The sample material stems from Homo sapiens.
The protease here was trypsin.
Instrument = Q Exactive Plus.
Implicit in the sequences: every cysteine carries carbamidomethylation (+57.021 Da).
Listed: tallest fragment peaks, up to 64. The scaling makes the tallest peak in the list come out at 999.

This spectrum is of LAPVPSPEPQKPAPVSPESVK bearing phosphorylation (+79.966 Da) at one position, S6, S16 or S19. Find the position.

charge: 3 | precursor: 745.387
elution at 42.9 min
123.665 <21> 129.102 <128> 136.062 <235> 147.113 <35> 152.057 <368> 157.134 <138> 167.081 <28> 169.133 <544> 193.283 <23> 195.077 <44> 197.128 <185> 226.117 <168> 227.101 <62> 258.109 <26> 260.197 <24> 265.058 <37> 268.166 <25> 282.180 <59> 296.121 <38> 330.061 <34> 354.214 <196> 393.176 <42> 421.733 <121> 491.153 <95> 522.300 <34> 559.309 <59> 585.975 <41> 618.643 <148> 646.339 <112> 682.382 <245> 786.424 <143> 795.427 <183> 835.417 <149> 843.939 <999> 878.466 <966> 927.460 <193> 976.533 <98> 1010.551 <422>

y13^2 at 682.382, y15^2 at 795.427 and y10 at 1010.551: consistent with S6, not with S16. Judged by y13^2 at 682.382, y15^2 at 795.427 and y10 at 1010.551, the fit is to S6 and not to S19. Site: S6. Peptide: LAPVPS(+79.97)PEPQKPAPVSPESVK.

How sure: 99%
Ions assigned:
147.113,y1
559.309,y5
646.339,y6
421.733,y8^2
1010.551,y10
682.382,y13^2
795.427,y15^2
927.460,y17^2
282.180,b3
129.102,y1-H2O
786.424,y15-H2O^2
878.466,y17-H3PO4^2
976.533,y19-H3PO4^2
157.134,a2
169.133,int PV-CO
197.128,int PV
226.117,int PQ
227.101,int PE
265.058,int PS(+79.97)
268.166,int APV
354.214,int PQK
491.153,int PS(+79.97)PE
522.300,int PQKPA